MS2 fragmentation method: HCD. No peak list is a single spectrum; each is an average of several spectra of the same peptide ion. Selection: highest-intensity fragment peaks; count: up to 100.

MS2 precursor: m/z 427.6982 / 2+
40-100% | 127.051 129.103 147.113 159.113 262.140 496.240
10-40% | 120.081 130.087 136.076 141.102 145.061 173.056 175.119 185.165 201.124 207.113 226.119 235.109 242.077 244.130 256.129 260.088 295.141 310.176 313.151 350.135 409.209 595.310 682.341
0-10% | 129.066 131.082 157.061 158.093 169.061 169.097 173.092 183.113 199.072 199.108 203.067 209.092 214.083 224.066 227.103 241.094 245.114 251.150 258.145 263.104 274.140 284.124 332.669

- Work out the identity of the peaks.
  y1 +K: 147.113
y2 +D: 262.140
y3 +F: 409.209
y4 +S: 496.240
y5 +V: 595.310
y6 +S: 682.341
b2 +GD: 173.056
b3 +S: 260.088
y1-H2O: 129.103
y1-NH3: 130.087
y2-H2O: 244.130
y2-NH3: 245.114
y6-H2O 2+: 332.669
b3-H2O: 242.077
a2: 145.061
int(DS): 203.067
int(SF-CO): 207.113
int(SF): 235.109
int(SVS-H2O): 256.129
int(FD): 263.104
int(SVS): 274.140
int(SFD): 350.135
immonium F: 120.081

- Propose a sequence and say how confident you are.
  GDSVSFDK, 99%

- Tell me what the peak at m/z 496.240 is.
  Peak m/z 496.240 -> y4: the last 4 residues (SFDK), charge 1+.